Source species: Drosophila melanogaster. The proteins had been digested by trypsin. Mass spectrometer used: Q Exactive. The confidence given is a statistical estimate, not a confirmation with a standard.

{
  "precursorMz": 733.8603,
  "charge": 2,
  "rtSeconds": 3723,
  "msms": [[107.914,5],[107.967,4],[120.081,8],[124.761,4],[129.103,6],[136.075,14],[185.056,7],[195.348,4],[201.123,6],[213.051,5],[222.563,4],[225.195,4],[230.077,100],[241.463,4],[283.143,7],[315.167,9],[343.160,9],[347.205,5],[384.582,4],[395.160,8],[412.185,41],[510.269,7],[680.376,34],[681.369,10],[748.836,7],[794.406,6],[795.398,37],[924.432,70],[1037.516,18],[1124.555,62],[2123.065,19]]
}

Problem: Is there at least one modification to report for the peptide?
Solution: Yes, this peptide carries deamidation on N7.

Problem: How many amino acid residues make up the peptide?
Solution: 13 residues in total.

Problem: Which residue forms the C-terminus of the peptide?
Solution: The residue is arginine (R).

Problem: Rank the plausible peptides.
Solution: DNISIEN[+0.9840]GIYATR (prob. 0.99)

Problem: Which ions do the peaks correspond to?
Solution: 136.075 (imm(Y)), 201.123 (int(IS)), 213.051 (b2-NH3), 230.077 (b2), 315.167 (a3), 343.160 (b3), 347.205 (y3), 412.185 (b4-H2O), 510.269 (y4), 680.376 (y6), 795.398 (y7), 924.432 (y8), 1037.516 (y9), 1124.555 (y10)

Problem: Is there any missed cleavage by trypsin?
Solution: The peptide contains none.

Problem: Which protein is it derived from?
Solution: Dynein heavy chain at 16F (Dhc16F, Q9VWZ3), residues 2994 to 3006.